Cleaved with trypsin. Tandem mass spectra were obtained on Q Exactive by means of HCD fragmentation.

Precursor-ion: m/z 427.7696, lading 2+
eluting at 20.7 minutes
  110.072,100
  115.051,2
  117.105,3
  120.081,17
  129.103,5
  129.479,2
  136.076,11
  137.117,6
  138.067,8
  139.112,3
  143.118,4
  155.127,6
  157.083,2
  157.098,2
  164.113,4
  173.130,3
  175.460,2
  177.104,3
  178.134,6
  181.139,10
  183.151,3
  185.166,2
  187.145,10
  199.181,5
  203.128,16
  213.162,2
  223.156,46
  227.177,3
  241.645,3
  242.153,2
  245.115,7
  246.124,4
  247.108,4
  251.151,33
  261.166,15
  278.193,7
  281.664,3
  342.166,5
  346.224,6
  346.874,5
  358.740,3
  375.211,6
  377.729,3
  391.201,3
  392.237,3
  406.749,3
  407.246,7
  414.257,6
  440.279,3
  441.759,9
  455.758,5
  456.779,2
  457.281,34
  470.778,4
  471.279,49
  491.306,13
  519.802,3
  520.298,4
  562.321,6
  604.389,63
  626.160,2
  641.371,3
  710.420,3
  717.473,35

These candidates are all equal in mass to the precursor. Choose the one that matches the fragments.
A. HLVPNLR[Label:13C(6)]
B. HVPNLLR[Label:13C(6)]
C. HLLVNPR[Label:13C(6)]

C, peptide HLLVNPR[Label:13C(6)].

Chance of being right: 0.99
Ion assignments: 110.072 (Imm-H) | 164.113 (y1-NH3) | 181.139 (y1) | 185.166 (internal-LV-CO) | 199.181 (internal-LL-CO) | 213.162 (internal-LV) | 223.156 (a2) | 227.177 (internal-LL) | 251.151 (b2) | 261.166 (y2-NH3) | 278.193 (y2) | 346.224 (b3-H2O) | 375.211 (y3-NH3) | 392.237 (y3) | 491.306 (y4) | 604.389 (y5) | 717.473 (y6)